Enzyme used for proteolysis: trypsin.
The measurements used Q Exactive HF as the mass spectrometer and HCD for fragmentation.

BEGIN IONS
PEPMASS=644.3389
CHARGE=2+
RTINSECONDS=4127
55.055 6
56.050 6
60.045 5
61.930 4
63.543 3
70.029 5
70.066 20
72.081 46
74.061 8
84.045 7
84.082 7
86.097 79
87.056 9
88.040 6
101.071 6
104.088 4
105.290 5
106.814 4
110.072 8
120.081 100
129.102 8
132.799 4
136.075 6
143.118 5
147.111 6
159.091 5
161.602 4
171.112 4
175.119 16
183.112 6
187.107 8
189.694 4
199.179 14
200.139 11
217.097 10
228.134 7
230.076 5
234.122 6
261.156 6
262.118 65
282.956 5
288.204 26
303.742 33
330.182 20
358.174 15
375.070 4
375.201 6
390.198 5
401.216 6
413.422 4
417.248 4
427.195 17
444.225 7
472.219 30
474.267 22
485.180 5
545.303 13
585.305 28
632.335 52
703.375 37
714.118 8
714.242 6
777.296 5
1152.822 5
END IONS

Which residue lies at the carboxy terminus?
Arginine, i.e. R.

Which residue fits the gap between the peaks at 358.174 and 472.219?
Subtraction gives 114.045, which matches the residue mass of asparagine (N) (114.043).

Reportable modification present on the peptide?
Yes: cyclisation to pyroglutamate on the N-terminus.

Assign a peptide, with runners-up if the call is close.
(pyro)-QVFNLASAGELR
Probability correct: 99%

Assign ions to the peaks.
m/z 60.045: imm S
m/z 72.081: imm V
m/z 84.045: a1
m/z 86.097: imm L/I
m/z 87.056: imm N
m/z 101.071: imm Q
m/z 120.081: imm F
m/z 175.119: y1
m/z 183.112: a2
m/z 200.139: internal NL-CO
m/z 228.134: internal NL
m/z 234.122: internal FN-CO
m/z 262.118: internal FN
m/z 288.204: y2
m/z 330.182: a3
m/z 358.174: b3
m/z 375.201: internal FNL
m/z 417.248: y3
m/z 444.225: a4
m/z 472.219: b4
m/z 474.267: y4
m/z 545.303: y5
m/z 585.305: b5
m/z 632.335: y6
m/z 703.375: y7

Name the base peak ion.
That peak, m/z 120.081, is imm F: the immonium ion of phenylalanine.

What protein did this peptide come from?
Dihydroorotase (pyrC, A0A3F3H9V9), residues 354 to 365.